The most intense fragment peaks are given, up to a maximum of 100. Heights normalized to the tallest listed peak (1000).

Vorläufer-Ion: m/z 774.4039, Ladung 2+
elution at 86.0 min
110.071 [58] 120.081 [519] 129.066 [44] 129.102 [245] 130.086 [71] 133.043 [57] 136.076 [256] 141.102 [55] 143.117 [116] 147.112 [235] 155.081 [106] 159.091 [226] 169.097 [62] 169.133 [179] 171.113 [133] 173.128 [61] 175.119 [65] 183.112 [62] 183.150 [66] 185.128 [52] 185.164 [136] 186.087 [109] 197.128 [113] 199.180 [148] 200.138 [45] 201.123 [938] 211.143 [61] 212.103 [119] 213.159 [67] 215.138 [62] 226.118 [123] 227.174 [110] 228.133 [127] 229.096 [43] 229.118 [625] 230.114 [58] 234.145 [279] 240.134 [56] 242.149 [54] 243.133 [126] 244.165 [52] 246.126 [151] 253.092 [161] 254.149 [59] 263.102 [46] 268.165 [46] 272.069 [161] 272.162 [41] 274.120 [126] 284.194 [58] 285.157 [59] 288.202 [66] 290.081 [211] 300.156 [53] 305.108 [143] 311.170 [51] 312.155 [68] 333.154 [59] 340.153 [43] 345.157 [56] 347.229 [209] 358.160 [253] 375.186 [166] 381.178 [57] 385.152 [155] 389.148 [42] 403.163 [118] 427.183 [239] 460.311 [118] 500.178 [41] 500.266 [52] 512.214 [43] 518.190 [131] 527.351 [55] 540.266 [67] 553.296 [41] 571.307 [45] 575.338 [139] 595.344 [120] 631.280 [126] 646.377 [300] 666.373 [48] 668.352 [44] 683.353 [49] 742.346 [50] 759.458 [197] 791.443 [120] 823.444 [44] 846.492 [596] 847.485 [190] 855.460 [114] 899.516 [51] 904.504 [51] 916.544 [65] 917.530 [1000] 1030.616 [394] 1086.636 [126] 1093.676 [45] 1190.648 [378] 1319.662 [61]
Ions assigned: y1-H2O (129.102), y1-NH3 (130.086), immonium C(cam) (133.043), y1 (147.112), int LA (185.128), int LL-CO (199.180), a2 (201.123), int LE-CO (215.138), int LL (227.174), b2 (229.118), y2 (234.145), int LE (243.133), int C[Carbamidomethyl]L-CO (246.126), int LAS-H2O (254.149), int EC[Carbamidomethyl]-H2O (272.069), int LAS (272.162), int C[Carbamidomethyl]L (274.120), int EC[Carbamidomethyl] (290.081), int IAD (300.156), b3-H2O (340.153), int C[Carbamidomethyl]LA (345.157), y3 (347.229), b3 (358.160), int LEC[Carbamidomethyl]-H2O (385.152), int LEC[Carbamidomethyl] (403.163), y4 (460.311), b4-H2O (500.178), b4 (518.190), y5 (575.338), b5 (631.280), y6 (646.377), y7 (759.458), y8 (846.492), y9-H2O (899.516), y9 (917.530), y10 (1030.616), y11 (1190.648)
Matches:
#1 DLEC[Carbamidomethyl]LASIADLLSK	confident, 99%
Modified residues: carbamidomethylation on C4 | Elemental formula: C66H114N16O24S | Calculated mass: 1546.7913 Da | Matched intensity: 58% | Bond coverage: 12 of 13 | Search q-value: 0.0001 | From protein: Myosin light chain kinase, smooth muscle (PSYICH_LOCUS3362, A0A9P0G9M1) | Organism: Psylliodes chrysocephalus | Residues the ladder does not order: D1-L2

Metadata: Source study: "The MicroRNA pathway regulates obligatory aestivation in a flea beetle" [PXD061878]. Organism of origin: Psylliodes chrysocephalus. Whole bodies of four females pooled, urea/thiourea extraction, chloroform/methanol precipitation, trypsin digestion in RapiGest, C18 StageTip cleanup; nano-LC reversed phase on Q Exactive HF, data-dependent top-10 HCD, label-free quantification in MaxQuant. Experimental condition: material: whole body, adult females (pool of 4). The peptides result from digestion with trypsin. Fragmented using HCD.